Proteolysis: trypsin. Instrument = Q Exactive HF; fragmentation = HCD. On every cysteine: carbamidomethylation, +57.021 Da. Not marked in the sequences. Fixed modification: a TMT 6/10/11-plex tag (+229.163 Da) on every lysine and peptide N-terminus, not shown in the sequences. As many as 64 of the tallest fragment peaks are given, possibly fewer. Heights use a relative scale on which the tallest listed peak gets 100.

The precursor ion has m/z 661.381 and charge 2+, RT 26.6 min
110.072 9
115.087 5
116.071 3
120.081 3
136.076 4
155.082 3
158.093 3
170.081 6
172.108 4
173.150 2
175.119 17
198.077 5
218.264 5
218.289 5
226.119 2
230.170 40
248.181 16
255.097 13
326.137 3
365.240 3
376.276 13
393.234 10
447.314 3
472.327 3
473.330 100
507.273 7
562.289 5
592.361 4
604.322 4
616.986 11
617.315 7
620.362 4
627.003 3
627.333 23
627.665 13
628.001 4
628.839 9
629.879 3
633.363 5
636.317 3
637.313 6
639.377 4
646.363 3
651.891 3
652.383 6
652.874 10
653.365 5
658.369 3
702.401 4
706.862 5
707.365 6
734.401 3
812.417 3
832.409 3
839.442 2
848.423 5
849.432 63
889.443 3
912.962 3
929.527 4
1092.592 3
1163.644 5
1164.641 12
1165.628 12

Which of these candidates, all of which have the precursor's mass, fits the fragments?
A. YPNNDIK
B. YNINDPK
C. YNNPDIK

B
Matched b and y ion counts: 4 for A, 9 for B and 4 for C.

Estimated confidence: 0.99
Fragment annotation:
y2 473.33
b5 849.43
whole tag 230.17
y1 376.28
b1 393.23
b2 507.27
y4 702.40
b3 620.36
y6 929.53
imm(Y) 136.08
a3 592.36
a1 365.24
b5-NH3 832.41
b4 734.40